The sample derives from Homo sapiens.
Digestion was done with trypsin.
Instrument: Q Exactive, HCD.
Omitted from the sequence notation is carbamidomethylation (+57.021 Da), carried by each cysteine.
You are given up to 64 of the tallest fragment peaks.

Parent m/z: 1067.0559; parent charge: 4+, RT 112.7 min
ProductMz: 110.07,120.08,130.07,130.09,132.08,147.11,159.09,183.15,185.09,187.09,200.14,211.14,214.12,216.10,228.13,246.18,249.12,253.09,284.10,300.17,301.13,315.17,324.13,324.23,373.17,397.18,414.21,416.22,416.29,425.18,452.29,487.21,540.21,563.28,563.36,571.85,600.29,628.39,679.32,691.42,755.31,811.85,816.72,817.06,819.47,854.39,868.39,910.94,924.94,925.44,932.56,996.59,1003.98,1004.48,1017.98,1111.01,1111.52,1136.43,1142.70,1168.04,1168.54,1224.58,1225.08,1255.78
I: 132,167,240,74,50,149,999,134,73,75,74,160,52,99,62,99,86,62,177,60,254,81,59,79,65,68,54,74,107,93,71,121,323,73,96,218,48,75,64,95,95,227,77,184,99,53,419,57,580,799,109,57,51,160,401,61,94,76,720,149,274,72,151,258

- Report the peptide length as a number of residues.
  36 amino acid residues.

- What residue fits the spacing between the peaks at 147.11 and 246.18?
  The separation is 99.07, consistent with valine (V) at residue mass 99.07.

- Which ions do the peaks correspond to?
  immonium H = 110.07 | immonium F = 120.08 | y(1)-NH3 = 130.09 | y(1) = 147.11 | immonium W = 159.09 | int LP-CO = 183.15 | int NI-CO = 200.14 | int LP = 211.14 | int NV = 214.12 | int TN = 216.10 | int NI = 228.13 | y(2) = 246.18 | int FT = 249.12 | int HD = 253.09 | int LW = 300.17 | int WN = 301.13 | int TNV = 315.17 | int AHD = 324.13 | int LPL = 324.23 | int WW = 373.17 | a(4) = 397.18 | int WNI = 414.21 | int TTNV = 416.22 | y(4) = 416.29 | b(4) = 425.18 | int PLLQ = 452.29 | int WWN = 487.21 | b(5) = 540.21 | y(5) = 563.36 | y(10)^2 = 571.85 | int LWWN = 600.29 | y(11)^2 = 628.39 | y(6) = 691.42 | b(13)^2 = 755.31 | b(14)^2 = 811.85 | b(20)^3 = 816.72 | b(20)^3+i = 817.06 | y(7) = 819.47 | b(15)^2 = 868.39 | b(16)^2 = 924.94 | b(16)^2+i = 925.44 | y(8) = 932.56 | b(17)^2 = 1017.98 | b(18)^2 = 1111.01 | b(18)^2+i = 1111.52 | y(10) = 1142.70 | b(19)^2 = 1168.04 | b(19)^2+i = 1168.54 | b(20)^2 = 1224.58 | b(20)^2+i = 1225.08 | y(11) = 1255.78

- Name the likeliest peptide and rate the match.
  SEAHDPNM[Oxidation]THPEFLILWWNIFTTNVLPLLQQFGLVK, probability 99%

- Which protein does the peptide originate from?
  Glycogenin-1 (GYG1, P46976), residues 233 to 268.